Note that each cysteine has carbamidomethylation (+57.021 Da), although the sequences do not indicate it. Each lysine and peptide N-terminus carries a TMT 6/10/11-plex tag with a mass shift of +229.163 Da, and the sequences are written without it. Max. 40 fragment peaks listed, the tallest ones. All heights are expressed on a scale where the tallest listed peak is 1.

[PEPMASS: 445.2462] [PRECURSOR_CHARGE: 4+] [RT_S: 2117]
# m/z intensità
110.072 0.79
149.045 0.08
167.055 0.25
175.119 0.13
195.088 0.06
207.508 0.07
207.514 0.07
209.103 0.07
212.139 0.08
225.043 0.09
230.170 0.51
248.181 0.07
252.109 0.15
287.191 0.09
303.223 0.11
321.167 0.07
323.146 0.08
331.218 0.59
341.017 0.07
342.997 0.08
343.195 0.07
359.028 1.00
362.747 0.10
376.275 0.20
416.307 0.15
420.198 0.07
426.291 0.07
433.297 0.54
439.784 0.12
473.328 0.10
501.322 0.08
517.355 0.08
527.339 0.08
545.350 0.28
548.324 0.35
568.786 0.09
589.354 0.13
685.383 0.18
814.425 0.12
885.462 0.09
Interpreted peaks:
110.07  imm H
331.22  b1
433.30  y2
230.17  tag ion
548.32  y3
545.35  b3
376.28  y1
685.38  y4
416.31  a2
252.11  int GGH
814.43  y5
303.22  a1
885.46  y6
568.79  y9 2+
517.36  a3
527.34  b3-H2O
323.15  int GGHA
209.10  int HA
343.20  y4 2+
426.29  b2-H2O
420.20  int PGGHA
195.09  int GH
Possible sequences:
1) TLTPGGHAEHDGK, probability 0.99
Mods: only the fixed ones
Mass error: +1.8 ppm
Share of listed intensity explained: 64%
Bond coverage: 9 of 12
Protein: Cysteine-rich protein 2 (Crip2, Q9DCT8)
Position in protein: 38-50
Taxon: Mus musculus
Residues whose order the peaks leave open: L2-T3, G5-H7

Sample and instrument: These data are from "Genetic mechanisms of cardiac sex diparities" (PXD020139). The sample is from Mus musculus. Conditions of this sample: material: heart; mixed conditions: sexes and strains or genotypes in one TMT set; fraction: 3. Protein cleavage by trypsin. For these measurements the instrument was Q Exactive HF and fragmentation was done by HCD.